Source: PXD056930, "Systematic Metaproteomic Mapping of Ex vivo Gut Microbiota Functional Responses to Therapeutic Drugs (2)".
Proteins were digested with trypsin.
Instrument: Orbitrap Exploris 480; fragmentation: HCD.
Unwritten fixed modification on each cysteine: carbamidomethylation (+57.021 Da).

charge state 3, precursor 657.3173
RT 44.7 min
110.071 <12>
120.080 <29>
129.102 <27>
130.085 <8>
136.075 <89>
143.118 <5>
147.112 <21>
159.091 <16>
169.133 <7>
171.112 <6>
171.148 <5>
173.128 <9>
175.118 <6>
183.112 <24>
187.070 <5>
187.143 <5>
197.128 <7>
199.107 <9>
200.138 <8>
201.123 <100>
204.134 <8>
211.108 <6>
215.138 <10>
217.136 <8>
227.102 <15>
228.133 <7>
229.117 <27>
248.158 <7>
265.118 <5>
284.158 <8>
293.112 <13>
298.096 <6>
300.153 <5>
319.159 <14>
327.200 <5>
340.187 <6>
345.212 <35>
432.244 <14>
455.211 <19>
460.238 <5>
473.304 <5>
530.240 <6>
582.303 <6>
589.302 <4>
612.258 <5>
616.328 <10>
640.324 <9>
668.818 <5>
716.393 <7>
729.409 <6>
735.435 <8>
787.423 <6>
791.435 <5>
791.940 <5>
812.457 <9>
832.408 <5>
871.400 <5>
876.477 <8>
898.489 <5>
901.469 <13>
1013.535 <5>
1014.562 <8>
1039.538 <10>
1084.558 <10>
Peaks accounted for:
201.123 a2
136.075 Y immonium
345.212 y3
120.080 F immonium
129.102 y1-H2O
229.117 b2
147.112 y1
293.112 int. YE
110.071 H immonium
1039.538 y9
616.328 y6
199.107 int. PT
876.477 y8
130.085 y1-NH3
248.158 y2
729.409 y7
171.112 int. LG
298.096 int. CH
211.108 b2-H2O
460.238 y4
265.118 int. YE-CO
668.818 y11²⁺
143.118 int. LG-CO
612.258 b9-H2O²⁺
300.153 y6-NH3²⁺
327.200 y3-H2O
Candidates: {"EVYEICHYFLGVDPTK": "99%"}
PTMs: only the fixed ones; Calculated mass: 1968.9292 Da; Mass error: +0.5 ppm; Cleavages seen: 10 of 15; Observed mass: 1968.930 Da; Stretches of unproven order: E1-V2, Y3-I5, C6-H7, G11-V12